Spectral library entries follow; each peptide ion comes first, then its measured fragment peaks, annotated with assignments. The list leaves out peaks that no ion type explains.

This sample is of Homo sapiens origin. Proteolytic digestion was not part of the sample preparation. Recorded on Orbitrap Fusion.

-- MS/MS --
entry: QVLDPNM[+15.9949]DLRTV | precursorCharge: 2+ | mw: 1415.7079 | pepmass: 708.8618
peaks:
200.138 65 [a(2)]
210.123 15 [b(2)-H2O]
228.133 24 [b(2)]
323.207 14 [b(3)-H2O]
341.218 19 [b(3)]
375.233 18 [y(3)]
438.232 30 [b(4)-H2O]
456.245 11 [b(4)]
474.164 13 [internal DPNM[+15.9949]]
488.316 83 [y(4)]
603.343 20 [y(5)]
864.425 13 [y(7)]
897.475 151 [y(8)-CH4SO]
961.471 245 [y(8)]
1076.493 87 [y(9)]
1125.578 40 [y(10)-CH4SO]
1189.580 58 [y(10)]
1416.706 999 [parent]
Est. probability: 99%

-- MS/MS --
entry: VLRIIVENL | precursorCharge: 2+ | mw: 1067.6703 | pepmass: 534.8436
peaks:
84.044 32 [imm E-H2O]
86.097 359 [imm L/I]
87.056 35 [imm N]
132.103 121 [y(1)]
185.166 41 [a(2)]
229.120 75 [y(2)-NH3]
246.147 100 [y(2)]
352.237 33 [b(3)-NH3]
369.264 114 [b(3)]
375.190 43 [y(3)]
454.354 37 [a(4)]
474.260 50 [y(4)]
482.349 71 [b(4)]
525.842 42 [parent-H2O²⁺]
567.439 139 [a(5)]
595.434 286 [b(5)]
666.508 116 [a(6)]
694.503 331 [b(6)]
795.552 110 [a(7)]
823.547 436 [b(7)]
920.565 47 [b(8)-NH3]
937.590 364 [b(8)]
1068.687 999 [parent]
Est. probability: 99%